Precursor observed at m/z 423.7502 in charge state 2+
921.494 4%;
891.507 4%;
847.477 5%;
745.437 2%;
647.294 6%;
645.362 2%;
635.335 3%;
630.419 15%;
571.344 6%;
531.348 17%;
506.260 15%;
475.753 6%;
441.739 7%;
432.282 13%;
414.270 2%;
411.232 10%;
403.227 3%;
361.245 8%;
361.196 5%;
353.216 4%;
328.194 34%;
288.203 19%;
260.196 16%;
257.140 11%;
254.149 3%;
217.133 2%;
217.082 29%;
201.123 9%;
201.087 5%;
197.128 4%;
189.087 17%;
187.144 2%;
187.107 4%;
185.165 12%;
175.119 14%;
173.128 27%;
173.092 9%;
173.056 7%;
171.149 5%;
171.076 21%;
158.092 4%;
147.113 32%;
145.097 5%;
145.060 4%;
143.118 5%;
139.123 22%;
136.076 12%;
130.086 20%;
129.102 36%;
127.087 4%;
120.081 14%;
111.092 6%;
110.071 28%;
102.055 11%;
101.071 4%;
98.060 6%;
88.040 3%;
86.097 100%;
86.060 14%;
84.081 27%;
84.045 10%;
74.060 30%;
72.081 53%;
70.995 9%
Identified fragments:
mz,ion
147.11,y1
260.20,y2
361.25,y3
432.28,y4
531.35,y5
630.42,y6
745.44,y7
217.08,b2
129.10,y1-H2O
130.09,y1-NH3
414.27,y4-H2O
74.06,a1
189.09,a2
145.10,internal AT-CO
173.09,internal AT
72.08,immonium V
84.08,immonium K-NH3
86.10,immonium L/I
88.04,immonium D
Sequence: TDVVATLK (high, 99%)
Modifications: none
Elemental formula: C37H67N9O13
Calculated monoisotopic mass: 845.4858 Da
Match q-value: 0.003
Protein match: Hepatoma-derived growth factor-related protein 2 (HDGFL2, Q7Z4V5)
Location: 517-524

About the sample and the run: Organism(s): Homo sapiens. The sample: strain: SH-SY5Y; material: cell lysate tryptic digest (pooled, untreated cells); treatment: tyrosinase conversion; dose: tyrosinase:peptide 10:1. The proteins were cleaved with trypsin. Instrument | Q Exactive.